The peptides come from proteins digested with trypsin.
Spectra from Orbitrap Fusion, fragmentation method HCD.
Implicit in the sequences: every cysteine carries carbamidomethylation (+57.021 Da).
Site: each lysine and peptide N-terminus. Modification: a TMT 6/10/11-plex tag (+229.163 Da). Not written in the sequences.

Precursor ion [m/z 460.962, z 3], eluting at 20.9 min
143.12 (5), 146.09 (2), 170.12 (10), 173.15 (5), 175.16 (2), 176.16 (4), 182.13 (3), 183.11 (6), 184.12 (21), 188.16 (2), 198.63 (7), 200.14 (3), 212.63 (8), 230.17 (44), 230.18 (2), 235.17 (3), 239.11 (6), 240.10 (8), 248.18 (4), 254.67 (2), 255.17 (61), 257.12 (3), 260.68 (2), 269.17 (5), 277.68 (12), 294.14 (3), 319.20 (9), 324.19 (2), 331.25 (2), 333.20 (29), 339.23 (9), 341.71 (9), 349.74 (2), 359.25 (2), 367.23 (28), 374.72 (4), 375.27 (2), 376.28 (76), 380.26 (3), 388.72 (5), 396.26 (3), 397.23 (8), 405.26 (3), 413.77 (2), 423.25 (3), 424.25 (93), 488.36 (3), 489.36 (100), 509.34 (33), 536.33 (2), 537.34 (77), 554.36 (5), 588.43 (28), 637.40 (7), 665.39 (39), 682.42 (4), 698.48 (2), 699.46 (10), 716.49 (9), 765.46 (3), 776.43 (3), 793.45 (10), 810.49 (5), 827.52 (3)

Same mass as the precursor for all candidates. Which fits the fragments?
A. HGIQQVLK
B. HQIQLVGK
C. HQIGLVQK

A, sequence HGIQQVLK. Count of matched b and y ions: 14 for A, 3 for B and 6 for C.

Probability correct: 99%
Peak assignments: {"y1": 376.28, "y2": 489.36, "y3": 588.43, "y4": 716.49, "b1": 367.23, "b1 2+": 184.12, "b2": 424.25, "b2 2+": 212.63, "b3": 537.34, "b3 2+": 269.17, "b4": 665.39, "b4 2+": 333.20, "b5": 793.45, "b5 2+": 397.23, "y1-NH3": 359.25, "y4-H2O": 698.48, "y4-NH3": 699.46, "y5-NH3": 827.52, "b4-H2O 2+": 324.19, "b5-NH3": 776.43, "b5-NH3 2+": 388.72, "a1": 339.23, "a2": 396.26, "a3": 509.34, "a4": 637.40, "a5": 765.46, "internal QQ": 257.12, "cleaved tag": 230.17}